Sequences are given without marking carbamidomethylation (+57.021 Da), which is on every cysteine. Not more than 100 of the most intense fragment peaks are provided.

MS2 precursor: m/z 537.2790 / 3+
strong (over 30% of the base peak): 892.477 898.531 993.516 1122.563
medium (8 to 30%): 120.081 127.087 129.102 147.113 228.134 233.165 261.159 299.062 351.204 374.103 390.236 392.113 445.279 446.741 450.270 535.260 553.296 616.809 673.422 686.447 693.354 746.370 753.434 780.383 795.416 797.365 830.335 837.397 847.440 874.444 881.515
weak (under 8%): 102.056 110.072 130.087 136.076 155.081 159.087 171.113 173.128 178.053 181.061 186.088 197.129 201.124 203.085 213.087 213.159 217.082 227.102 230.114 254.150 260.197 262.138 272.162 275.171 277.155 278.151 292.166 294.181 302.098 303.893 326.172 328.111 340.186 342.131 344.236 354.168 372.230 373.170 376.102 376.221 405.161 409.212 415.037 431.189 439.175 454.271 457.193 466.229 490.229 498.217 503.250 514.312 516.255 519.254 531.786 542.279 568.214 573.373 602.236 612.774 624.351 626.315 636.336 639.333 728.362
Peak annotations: y1 +K at 147.11, y2 +D at 262.14, y3 +K at 390.24, y4 +Y at 553.30, y4^2+ at 277.16, y6 +EL at 795.42, y7 +P at 892.48, y7^2+ at 446.74, y8 +T at 993.52, y9 +E at 1122.56, b2 +FL at 261.16, y1-H2O at 129.10, y1-NH3 at 130.09, y3-H2O at 372.23, y10-H2O^2+ at 616.81, a2 at 233.17, int PEL at 340.19, int ETPE at 457.19, int PELY at 503.25, int PELYKD at 746.37, immonium E at 102.06, immonium F at 120.08, immonium Y at 136.08
Assignment: FLVQETPELYKDK 0.90
Molecular formula: C75H116N16O23; Theoretical neutral mass: 1608.8399 Da; Precursor error: -15.4 ppm; Measured neutral mass: 1608.815 Da
Probably mixed in: FKPDLGDGSGVADGFK (3+, m/z 537.27): y2 at 294.18, y3 at 351.20, y4 at 466.23, y6 at 636.34, y7 at 693.35, y8 at 780.38

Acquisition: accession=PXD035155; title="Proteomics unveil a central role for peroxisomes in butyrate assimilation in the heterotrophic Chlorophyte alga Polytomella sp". The specimen is from Polytomella sp. SAG 198.80. The study asks which metabolic pathways let the non-photosynthetic green alga Polytomella sp. assimilate butyrate, a volatile fatty acid found in dark fermentation effluents. Cells were grown on acetate or butyrate at 1 gC/L, sampled in exponential phase and compared by label-free quantitative proteomics, with three biological replicates per carbon source. Experimental condition: strain: SAG 198.80; material: cells; medium: HAP medium with acetate (1 gC/L); time: exponential growth phase. Protease for the digest: trypsin. Source instrument: Q Exactive HF.